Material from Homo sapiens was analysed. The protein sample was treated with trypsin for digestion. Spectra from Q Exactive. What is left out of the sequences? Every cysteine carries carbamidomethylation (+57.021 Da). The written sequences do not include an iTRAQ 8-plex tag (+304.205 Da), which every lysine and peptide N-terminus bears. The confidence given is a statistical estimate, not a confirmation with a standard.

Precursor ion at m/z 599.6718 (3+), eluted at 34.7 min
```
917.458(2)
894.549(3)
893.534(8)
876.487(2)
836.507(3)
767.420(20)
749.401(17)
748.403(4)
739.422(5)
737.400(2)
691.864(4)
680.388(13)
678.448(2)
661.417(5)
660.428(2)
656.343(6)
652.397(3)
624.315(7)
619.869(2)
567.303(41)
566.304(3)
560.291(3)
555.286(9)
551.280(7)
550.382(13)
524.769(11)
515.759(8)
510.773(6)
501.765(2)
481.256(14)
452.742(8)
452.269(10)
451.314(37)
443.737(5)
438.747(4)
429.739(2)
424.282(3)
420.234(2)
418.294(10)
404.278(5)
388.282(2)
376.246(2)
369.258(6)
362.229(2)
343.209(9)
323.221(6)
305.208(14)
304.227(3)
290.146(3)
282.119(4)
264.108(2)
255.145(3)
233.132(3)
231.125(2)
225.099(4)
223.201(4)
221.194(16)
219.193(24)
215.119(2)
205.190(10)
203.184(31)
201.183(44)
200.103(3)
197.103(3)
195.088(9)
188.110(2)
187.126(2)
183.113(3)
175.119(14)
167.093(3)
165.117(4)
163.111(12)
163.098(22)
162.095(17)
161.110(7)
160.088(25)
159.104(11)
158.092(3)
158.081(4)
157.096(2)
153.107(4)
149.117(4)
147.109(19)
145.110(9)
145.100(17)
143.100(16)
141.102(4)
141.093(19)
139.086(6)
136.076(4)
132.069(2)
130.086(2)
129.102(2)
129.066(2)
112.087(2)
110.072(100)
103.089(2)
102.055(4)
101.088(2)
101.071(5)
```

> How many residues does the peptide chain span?
Residue count: 11.

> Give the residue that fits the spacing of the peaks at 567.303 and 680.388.
The gap comes to 113.085. The residue that fits is leucine or isoleucine (L/I), residue mass 113.084.

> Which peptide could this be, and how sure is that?
* FDLSHGSAQVK, probability 99%

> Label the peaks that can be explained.
101.071 -> imm(Q), 110.072 -> imm(H), 264.108 -> internal SHG-H2O, 282.119 -> internal SHG, 305.208 -> whole tag, 424.282 -> a1, 443.737 -> b5-H2O++, 451.314 -> y1, 452.742 -> b5++, 481.256 -> b6++, 515.759 -> b7-H2O++, 524.769 -> b7++, 550.382 -> y2, 551.280 -> b8-H2O++, 560.291 -> b8++, 567.303 -> b2, 624.315 -> b9++, 652.397 -> a3, 660.428 -> y3-H2O, 661.417 -> y3-NH3, 678.448 -> y3, 680.388 -> b3, 739.422 -> a4, 749.401 -> b4-H2O, 767.420 -> b4, 836.507 -> y5, 893.534 -> y6

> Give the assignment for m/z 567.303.
That's b2 at m/z 567.303, in other words the first 2 residues (FD), charge 1+.

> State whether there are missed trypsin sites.
None were missed.